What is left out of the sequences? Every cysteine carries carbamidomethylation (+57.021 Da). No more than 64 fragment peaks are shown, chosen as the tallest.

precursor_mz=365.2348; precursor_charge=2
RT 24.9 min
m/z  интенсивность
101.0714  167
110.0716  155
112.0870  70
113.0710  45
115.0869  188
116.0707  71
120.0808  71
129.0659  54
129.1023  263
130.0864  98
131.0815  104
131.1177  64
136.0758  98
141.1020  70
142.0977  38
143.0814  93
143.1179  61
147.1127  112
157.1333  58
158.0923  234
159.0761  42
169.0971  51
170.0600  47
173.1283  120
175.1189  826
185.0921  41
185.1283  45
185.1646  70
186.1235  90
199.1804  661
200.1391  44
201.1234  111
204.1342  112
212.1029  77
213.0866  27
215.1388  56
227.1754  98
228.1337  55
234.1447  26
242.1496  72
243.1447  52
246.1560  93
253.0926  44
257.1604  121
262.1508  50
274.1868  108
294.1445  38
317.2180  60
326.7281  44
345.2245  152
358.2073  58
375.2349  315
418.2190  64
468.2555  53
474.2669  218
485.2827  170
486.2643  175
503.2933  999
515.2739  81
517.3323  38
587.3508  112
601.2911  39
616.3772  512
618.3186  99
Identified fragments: 175.12: y1 +R; 262.15: y2 +S; 375.23: y3 +L; 503.29: y5 +AG; 616.38: y6 +I; 227.18: b2 +II; 158.09: y1-NH3; 358.21: y3-NH3; 485.28: y5-H2O; 486.26: y5-NH3; 243.14: y5-H2O^2; 199.18: a2; 101.07: internal-AG-CO; 129.07: internal-AG; 157.13: internal-IA-CO; 173.13: internal-LS-CO; 185.13: internal-IA; 201.12: internal-LS; 242.15: internal-IAG; 112.09: R-NH3 immonium
Top candidate: IIAGLSR
ID confidence: 30%
Alternative assignments: LLAGLSR - 30%; LLASVAR - 25%
Neutral mass: 728.455 Da

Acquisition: Sample from Synechococcus elongatus PCC 7942 = FACHB-805. Sample details: strain: PCC 7942; material: isolated thylakoid membranes; genotype: wild type; medium: BG11; treatment: growth light (40 µmol photons m-2 s-1); time: 14 days. Digestion: trypsin. Tandem mass spectra were obtained on Q Exactive.